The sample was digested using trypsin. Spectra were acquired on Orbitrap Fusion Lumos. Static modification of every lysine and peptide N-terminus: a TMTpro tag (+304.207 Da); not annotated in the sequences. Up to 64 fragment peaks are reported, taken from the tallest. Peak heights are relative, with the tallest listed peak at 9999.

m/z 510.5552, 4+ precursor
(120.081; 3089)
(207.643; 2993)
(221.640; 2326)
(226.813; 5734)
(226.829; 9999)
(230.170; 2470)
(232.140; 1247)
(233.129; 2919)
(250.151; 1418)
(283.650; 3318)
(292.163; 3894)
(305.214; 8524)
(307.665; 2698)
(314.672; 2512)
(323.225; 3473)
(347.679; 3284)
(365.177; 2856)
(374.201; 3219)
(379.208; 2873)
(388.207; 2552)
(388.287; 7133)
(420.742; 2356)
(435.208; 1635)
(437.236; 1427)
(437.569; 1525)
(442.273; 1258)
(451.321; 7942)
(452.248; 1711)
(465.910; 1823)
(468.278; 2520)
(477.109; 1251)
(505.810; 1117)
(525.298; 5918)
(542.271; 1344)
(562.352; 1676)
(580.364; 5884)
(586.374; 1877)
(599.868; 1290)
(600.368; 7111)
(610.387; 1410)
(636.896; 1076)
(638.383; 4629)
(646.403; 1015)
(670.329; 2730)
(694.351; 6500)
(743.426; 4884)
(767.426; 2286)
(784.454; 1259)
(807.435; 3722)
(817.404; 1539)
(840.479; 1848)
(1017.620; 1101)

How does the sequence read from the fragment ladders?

The precursor has m/z 510.5552 and charge 4+, which gives a neutral mass of 2038.192 Da.

y-ion ladder, read starting at the C-terminus, from H2O plus a proton (19.018):
y1 451.321: +432.303 = K(+304.21)
y2 580.364: +129.043 = E
y3 743.426: +163.062 = Y
y4 840.479: +97.053 = P
Step from the final y ion to the whole peptide (MH+): 1198.72 = a gap (residues unknown)

b ladder from the N-terminus, baseline proton = 1.007:
b1 468.278: +467.271 = Y with the terminal +304.21
b2 525.298: +57.020 = G
b3 638.383: +113.085 = L/I
b4 767.426: +129.043 = E

Between the cleavages of b 767.426 and y 840.479, by the precursor mass: 432.30 = K(+304.21)

The peptide in the match is YGIEKPYEK, at 2038.192 Da by calculation. Caveat: nothing in these steps tells L from I.

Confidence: firm
Peak assignments:
ion	m/z
y1	451.321
y2	580.364
y3	743.426
y4	840.479
y4^2	420.742
y5^2	636.896
b1	468.278
b2	525.298
b3	638.383
b4	767.426
b5^2	600.368
y2-18	562.352
a3	610.387
whole tag	305.214